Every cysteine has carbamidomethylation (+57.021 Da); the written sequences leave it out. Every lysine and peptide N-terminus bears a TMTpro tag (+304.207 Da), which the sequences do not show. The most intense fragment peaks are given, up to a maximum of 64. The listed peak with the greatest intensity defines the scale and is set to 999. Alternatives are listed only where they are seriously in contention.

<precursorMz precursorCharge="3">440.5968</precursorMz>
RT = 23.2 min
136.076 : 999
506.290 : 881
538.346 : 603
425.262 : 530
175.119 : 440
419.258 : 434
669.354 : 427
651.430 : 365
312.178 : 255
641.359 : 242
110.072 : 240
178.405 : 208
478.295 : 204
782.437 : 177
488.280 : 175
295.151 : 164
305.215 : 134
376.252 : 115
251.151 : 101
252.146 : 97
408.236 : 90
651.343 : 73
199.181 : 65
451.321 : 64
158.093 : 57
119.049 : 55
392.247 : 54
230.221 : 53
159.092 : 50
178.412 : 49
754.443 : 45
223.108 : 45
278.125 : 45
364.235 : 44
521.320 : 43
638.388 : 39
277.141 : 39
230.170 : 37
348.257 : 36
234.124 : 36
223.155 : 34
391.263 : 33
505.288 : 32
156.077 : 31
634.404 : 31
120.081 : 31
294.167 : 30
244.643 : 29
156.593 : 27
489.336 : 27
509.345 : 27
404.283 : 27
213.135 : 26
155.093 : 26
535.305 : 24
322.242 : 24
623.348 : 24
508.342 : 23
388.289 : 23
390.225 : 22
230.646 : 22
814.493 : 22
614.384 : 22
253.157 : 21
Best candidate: NSYLILHR (0.99)
Mods: only the fixed ones; Theoretical neutral mass: 1318.7682 Da; Precursor mass error: +0.3 ppm; Matched intensity: 82%; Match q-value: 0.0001; From protein: Zinc finger protein with KRAB and SCAN domains 1 (ZKSCAN1, P17029); Residues: 501-508; Taxon: Homo sapiens; Residues the ladder does not order: none
Fragment ions:
110.072,imm. H
136.076,imm. Y
156.593,y2++
158.093,y1-NH3
175.119,y1
213.135,y3++
223.155,internal LH-CO
251.151,internal LH
294.167,y2-H2O
295.151,y2-NH3
305.215,whole tag
312.178,y2
364.235,internal ILH
391.263,a1
408.236,y3-NH3
419.258,b1
425.262,y3
478.295,a2
488.280,b2-H2O
506.290,b2
521.320,y4-NH3
538.346,y4
634.404,y5-NH3
641.359,a3
651.343,b3-H2O
651.430,y5
669.354,b3
754.443,a4
782.437,b4
814.493,y6

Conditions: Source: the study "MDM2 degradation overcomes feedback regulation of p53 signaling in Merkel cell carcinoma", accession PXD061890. Species sampled: Homo sapiens. Proteins were subjected to digestion with trypsin. Fragmentation by HCD; spectra measured on Orbitrap Fusion Lumos.